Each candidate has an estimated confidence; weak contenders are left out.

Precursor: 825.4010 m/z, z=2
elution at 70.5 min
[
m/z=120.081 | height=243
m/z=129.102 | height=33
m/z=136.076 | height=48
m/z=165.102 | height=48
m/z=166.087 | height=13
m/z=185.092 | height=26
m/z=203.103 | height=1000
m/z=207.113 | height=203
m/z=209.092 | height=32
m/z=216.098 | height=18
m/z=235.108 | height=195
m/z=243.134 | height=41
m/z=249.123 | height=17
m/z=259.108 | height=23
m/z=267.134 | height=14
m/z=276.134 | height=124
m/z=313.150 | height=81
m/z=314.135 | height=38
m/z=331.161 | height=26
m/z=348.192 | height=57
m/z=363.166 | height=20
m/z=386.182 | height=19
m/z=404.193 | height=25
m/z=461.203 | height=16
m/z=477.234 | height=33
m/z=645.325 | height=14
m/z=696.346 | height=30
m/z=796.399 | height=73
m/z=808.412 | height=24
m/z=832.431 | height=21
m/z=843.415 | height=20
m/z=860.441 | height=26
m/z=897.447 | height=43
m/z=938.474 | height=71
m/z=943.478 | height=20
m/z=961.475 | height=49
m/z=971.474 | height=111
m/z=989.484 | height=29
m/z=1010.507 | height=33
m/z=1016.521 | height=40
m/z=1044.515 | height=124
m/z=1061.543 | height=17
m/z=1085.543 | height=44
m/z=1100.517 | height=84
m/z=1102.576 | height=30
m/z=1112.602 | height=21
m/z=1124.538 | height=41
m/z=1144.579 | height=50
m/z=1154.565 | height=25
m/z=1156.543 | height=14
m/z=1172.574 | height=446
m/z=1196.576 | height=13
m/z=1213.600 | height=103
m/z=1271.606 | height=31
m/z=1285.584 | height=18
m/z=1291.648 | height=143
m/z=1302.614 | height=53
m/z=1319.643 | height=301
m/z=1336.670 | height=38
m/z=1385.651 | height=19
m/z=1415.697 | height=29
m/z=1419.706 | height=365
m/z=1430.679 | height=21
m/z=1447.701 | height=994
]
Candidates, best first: {"SFLEYRTFQFQPS": 0.99}
PTMs: none; Chemical formula: C78H108N18O22; Calculated monoisotopic mass: 1648.7886 Da; Matched intensity: 82%; Backbone bonds with an ion: 10 of 12; Precursor neutral mass: 1648.787 Da; Order not fixed by the main ion series: S1-F2, P12-S13
Fragment matches:
[
m/z=120.081 | height=243 | ion=imm(F)
m/z=129.102 | height=33 | ion=unassigned
m/z=136.076 | height=48 | ion=imm(Y)
m/z=165.102 | height=48 | ion=unassigned
m/z=166.087 | height=13 | ion=unassigned
m/z=185.092 | height=26 | ion=y2-H2O
m/z=203.103 | height=1000 | ion=y2
m/z=207.113 | height=203 | ion=a2
m/z=209.092 | height=32 | ion=unassigned
m/z=216.098 | height=18 | ion=unassigned
m/z=235.108 | height=195 | ion=b2
m/z=243.134 | height=41 | ion=int. LE
m/z=249.123 | height=17 | ion=int. TF
m/z=259.108 | height=23 | ion=unassigned
m/z=267.134 | height=14 | ion=unassigned
m/z=276.134 | height=124 | ion=int. FQ
m/z=313.150 | height=81 | ion=y3-H2O
m/z=314.135 | height=38 | ion=y3-NH3
m/z=331.161 | height=26 | ion=y3
m/z=348.192 | height=57 | ion=b3
m/z=363.166 | height=20 | ion=unassigned
m/z=386.182 | height=19 | ion=unassigned
m/z=404.193 | height=25 | ion=int. QFQ
m/z=461.203 | height=16 | ion=y4-NH3
m/z=477.234 | height=33 | ion=b4
m/z=645.325 | height=14 | ion=unassigned
m/z=696.346 | height=30 | ion=unassigned
m/z=796.399 | height=73 | ion=b6
m/z=808.412 | height=24 | ion=unassigned
m/z=832.431 | height=21 | ion=unassigned
m/z=843.415 | height=20 | ion=unassigned
m/z=860.441 | height=26 | ion=unassigned
m/z=897.447 | height=43 | ion=b7
m/z=938.474 | height=71 | ion=unassigned
m/z=943.478 | height=20 | ion=unassigned
m/z=961.475 | height=49 | ion=unassigned
m/z=971.474 | height=111 | ion=unassigned
m/z=989.484 | height=29 | ion=unassigned
m/z=1010.507 | height=33 | ion=y8
m/z=1016.521 | height=40 | ion=a8
m/z=1044.515 | height=124 | ion=b8
m/z=1061.543 | height=17 | ion=unassigned
m/z=1085.543 | height=44 | ion=unassigned
m/z=1100.517 | height=84 | ion=unassigned
m/z=1102.576 | height=30 | ion=unassigned
m/z=1112.602 | height=21 | ion=unassigned
m/z=1124.538 | height=41 | ion=unassigned
m/z=1144.579 | height=50 | ion=a9
m/z=1154.565 | height=25 | ion=b9-H2O
m/z=1156.543 | height=14 | ion=y9-NH3
m/z=1172.574 | height=446 | ion=b9
m/z=1196.576 | height=13 | ion=unassigned
m/z=1213.600 | height=103 | ion=unassigned
m/z=1271.606 | height=31 | ion=unassigned
m/z=1285.584 | height=18 | ion=y10-NH3
m/z=1291.648 | height=143 | ion=a10
m/z=1302.614 | height=53 | ion=y10
m/z=1319.643 | height=301 | ion=b10
m/z=1336.670 | height=38 | ion=unassigned
m/z=1385.651 | height=19 | ion=unassigned
m/z=1415.697 | height=29 | ion=y11
m/z=1419.706 | height=365 | ion=a11
m/z=1430.679 | height=21 | ion=b11-NH3
m/z=1447.701 | height=994 | ion=b11
]

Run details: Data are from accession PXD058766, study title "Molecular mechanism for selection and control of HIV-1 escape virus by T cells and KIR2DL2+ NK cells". Species in the dataset: Homo sapiens and Human immunodeficiency virus 1. Sample conditions: strain: CD4.221-C*12:02; material: B lymphoblastoid cells; treatment: HIV-1 NL4-3 PolV472A infection; genotype: virus Pol V472A mutant; time: 3 days post infection; extract: HLA class I peptides (W6/32 immunoprecipitation); fraction: even fraction pool. No digest: the peptides were measured without adding a protease. The mass spectrometer used for acquisition was Q Exactive HF.